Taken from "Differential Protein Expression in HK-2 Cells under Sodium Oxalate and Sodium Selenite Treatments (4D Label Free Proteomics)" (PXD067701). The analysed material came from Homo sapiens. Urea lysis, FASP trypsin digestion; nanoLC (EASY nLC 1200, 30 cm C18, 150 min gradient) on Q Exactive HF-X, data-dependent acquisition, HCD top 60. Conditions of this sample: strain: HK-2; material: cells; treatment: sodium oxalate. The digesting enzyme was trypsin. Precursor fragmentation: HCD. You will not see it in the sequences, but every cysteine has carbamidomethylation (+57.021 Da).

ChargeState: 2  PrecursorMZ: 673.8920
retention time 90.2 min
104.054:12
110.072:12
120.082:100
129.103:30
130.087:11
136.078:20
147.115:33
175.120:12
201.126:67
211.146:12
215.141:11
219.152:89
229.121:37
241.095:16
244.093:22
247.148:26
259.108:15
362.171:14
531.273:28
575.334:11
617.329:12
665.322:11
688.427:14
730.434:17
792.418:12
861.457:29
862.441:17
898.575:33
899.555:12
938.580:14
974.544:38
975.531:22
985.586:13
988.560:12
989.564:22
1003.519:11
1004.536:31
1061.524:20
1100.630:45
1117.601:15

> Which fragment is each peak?
120.082 → imm. F
129.103 → y(1)-H2O
130.087 → y(1)-NH3
147.115 → y(1)
219.152 → a(2)
247.148 → b(2)
362.171 → b(3)
575.334 → y(5)
688.427 → y(6)
898.575 → y(8)
985.586 → y(9)
1100.630 → y(10)

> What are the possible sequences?
FVDSPIIVDITK
Confidence in the match: high